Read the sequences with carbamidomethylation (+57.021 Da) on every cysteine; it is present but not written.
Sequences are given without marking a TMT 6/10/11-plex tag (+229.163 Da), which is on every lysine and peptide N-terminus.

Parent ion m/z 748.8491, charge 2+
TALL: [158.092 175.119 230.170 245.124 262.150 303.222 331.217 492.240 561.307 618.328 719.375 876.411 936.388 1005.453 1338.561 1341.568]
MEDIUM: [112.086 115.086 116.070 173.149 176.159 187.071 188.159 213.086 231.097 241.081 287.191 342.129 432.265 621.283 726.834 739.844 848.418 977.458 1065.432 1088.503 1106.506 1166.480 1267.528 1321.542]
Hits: {"TTEGEEETESR": "99%"}
Mods: only the fixed ones
Formula: C56[13C]4H98N15[15N]O28
Calculated mass: 1495.6841 Da
Error: -0.3 ppm
Share of listed intensity explained: 76%
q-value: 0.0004
From protein: Nesprin-2 (SYNE2, Q8WXH0)
Protein's organism: Homo sapiens
Order not shown by the fragments: none
Marked peaks: 112.09 imm. R-NH3, 158.09 y1-NH3+, 175.12 y1+, 187.07 internal EG, 213.09 internal TE-H2O, 230.17 tag ion, 231.10 internal TE, 245.12 y2-NH3+, 262.15 y2+, 303.22 a1+, 331.22 b1+, 432.27 b2+, 492.24 y4+, 561.31 b3+, 618.33 b4+, 621.28 y5+, 739.84 p-H2O++, 848.42 a6+, 876.41 b6+, 936.39 y8+, 977.46 a7+, 1005.45 b7+, 1065.43 y9+, 1106.51 b8+, 1166.48 y10+

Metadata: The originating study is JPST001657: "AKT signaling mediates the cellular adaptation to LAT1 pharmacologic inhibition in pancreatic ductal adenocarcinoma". The sample derives from Homo sapiens. Sample conditions: strain: MIA PaCa-2; material: cells. The peptides result from digestion with trypsin. The spectra were recorded on Q Exactive.